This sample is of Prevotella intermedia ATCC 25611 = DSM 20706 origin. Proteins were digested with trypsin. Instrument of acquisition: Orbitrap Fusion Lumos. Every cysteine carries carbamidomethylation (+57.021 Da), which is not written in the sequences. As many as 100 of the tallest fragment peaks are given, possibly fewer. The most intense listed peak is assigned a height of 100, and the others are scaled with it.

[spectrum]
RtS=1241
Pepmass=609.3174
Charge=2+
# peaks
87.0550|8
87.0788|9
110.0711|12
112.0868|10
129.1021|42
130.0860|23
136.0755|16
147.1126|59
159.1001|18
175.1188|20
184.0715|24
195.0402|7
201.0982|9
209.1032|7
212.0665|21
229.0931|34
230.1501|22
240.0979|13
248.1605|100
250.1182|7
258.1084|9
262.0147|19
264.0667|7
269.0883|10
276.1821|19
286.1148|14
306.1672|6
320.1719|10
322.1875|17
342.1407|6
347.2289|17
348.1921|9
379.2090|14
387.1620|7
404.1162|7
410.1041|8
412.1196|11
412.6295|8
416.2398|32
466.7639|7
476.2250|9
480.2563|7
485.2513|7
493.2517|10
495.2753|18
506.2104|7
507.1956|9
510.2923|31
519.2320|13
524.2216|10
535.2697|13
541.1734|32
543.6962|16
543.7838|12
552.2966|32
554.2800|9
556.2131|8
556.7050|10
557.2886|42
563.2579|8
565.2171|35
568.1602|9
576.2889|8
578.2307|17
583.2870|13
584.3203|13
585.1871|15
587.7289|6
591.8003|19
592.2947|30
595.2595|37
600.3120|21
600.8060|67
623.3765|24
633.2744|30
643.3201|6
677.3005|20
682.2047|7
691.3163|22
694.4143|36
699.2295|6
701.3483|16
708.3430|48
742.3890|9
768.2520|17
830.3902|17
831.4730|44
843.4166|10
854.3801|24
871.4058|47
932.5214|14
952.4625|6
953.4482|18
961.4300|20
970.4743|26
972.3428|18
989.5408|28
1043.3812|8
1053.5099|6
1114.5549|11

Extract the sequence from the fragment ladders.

Charge 2+ and m/z 609.3174 put the neutral mass of the precursor at 1216.620 Da.

The y-ion series, read from the C-terminus, with a start of 19.018 (water plus a proton):
y1 147.1126: +128.0948 = K
y2 248.1605: +101.0479 = T
y3 347.2289: +99.0684 = V
y4 510.2923: +163.0634 = Y
y5 623.3765: +113.0842 = L/I
y6 694.4143: +71.0378 = A
y7 831.4730: +137.0587 = H
y8 932.5214: +101.0484 = T
y9 989.5408: +57.0194 = G
Intact peptide (MH+) less the final y ion: 228.09 = possibly M + P, or N + N (order not shown)

The b ladder begins at 1.007 (a proton) and is read from the N-terminus:
b2 229.0931: +228.0858 = possibly M + P, or N + N (order not shown)
b3 286.1148: +57.0217 = G
b4 387.1620: +101.0472 = T
b5 524.2216: +137.0596 = H
b6 595.2595: +71.0379 = A
b7 708.3430: +113.0835 = L/I
b8 871.4058: +163.0628 = Y
b9 970.4743: +99.0685 = V
Last b ion to whole peptide (MH+, less water): 229.14 = possibly K + T (order not shown)

The steps fix [228.0858 Da]GTHALYVTK, where a mass stands for residues that they leave open. L = Leu or Ile.

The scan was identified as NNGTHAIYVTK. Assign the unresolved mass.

- NN: calculated 228.086, observed 228.0858
Peptide mass: 1216.620 Da (calculated).

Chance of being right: 0.99
Labelled peaks: a(1)+ = 87.0550, imm H = 110.0711, y(1)-H2O+ = 129.1021, y(1)-NH3+ = 130.0860, imm Y = 136.0755, y(1)+ = 147.1126, a(2)+ = 201.0982, internal HA = 209.1032, b(2)-NH3+ = 212.0665, b(2)+ = 229.0931, y(2)-H2O+ = 230.1501, y(2)+ = 248.1605, b(3)-NH3+ = 269.0883, b(3)+ = 286.1148, internal HAI = 322.1875, y(3)+ = 347.2289, internal AIY = 348.1921, b(4)+ = 387.1620, y(7)++ = 416.2398, y(8)++ = 466.7639, internal HAIY = 485.2513, y(9)++ = 495.2753, b(5)-H2O+ = 506.2104, b(5)-NH3+ = 507.1956, y(4)+ = 510.2923, b(5)+ = 524.2216, y(10)-NH3++ = 543.7838, y(10)++ = 552.2966, b(6)-NH3+ = 578.2307, b(6)+ = 595.2595, precursor-H2O++ = 600.3120, precursor-NH3++ = 600.8060, y(5)+ = 623.3765, b(7)-NH3+ = 691.3163, y(6)+ = 694.4143, b(7)+ = 708.3430, y(7)+ = 831.4730, a(8)+ = 843.4166, b(8)-NH3+ = 854.3801, b(8)+ = 871.4058, y(8)+ = 932.5214, b(9)-H2O+ = 952.4625, b(9)-NH3+ = 953.4482, b(9)+ = 970.4743, y(9)+ = 989.5408, b(10)-H2O+ = 1053.5099